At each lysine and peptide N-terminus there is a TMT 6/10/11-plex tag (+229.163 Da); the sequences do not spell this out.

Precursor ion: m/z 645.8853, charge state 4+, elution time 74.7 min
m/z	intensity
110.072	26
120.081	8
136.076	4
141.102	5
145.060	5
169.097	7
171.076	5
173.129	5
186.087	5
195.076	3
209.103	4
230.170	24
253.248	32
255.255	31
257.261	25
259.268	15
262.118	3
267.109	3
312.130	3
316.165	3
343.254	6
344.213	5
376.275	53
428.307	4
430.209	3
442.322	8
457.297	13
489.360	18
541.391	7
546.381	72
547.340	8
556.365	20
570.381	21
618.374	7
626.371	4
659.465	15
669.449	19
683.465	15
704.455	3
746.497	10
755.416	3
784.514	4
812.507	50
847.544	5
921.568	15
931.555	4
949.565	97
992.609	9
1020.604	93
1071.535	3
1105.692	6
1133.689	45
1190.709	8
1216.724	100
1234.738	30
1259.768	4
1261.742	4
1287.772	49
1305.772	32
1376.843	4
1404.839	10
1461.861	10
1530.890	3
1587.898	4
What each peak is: [(376.275, "y1"), (489.360, "y2"), (546.381, "y3"), (659.465, "y4"), (746.497, "y5"), (847.544, "y6"), (343.254, "b1"), (442.322, "b2"), (570.381, "b3"), (683.465, "b4"), (812.507, "b5"), (949.565, "b6"), (1020.604, "b7"), (1133.689, "b8"), (1234.738, "b9"), (1305.772, "b10"), (1404.839, "b11"), (1461.861, "b12"), (931.555, "b6-H2O"), (1216.724, "b9-H2O"), (1287.772, "b10-H2O"), (1530.890, "b13-H2O"), (1587.898, "b14-H2O"), (784.514, "a5"), (921.568, "a6"), (992.609, "a7"), (1105.692, "a8"), (1376.843, "a11"), (145.060, "internal-GS"), (186.087, "internal-GQ"), (209.103, "internal-HA"), (267.109, "internal-EH"), (110.072, "Imm-H"), (230.170, "intact tag")]
Ranking: {"LVQIEHALTAVGSGQTSLGIK": "99%"}
Formula: C109[13C]8H200N28[15N]2O34 | Monoisotopic mass: 2579.5052 Da | Precursor mass error: +2.7 ppm | Matched intensity: 76% | Bonds covered: 18 of 20 | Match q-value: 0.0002 | Source protein: Proteasome subunit alpha type (KIW84_010262, A0A9D4YJD4) | Protein positions: 19-39 | Order not fixed by the main ion series: S13-Q15

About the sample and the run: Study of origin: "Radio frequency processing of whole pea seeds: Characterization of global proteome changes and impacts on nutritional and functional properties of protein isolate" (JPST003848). Taxonomy: Lathyrus oleraceus subsp. oleraceus. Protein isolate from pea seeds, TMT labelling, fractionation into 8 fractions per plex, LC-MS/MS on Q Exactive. Conditions of this sample: material: seed protein isolate. Digestion of the proteins employed trypsin. For these measurements the instrument was Q Exactive.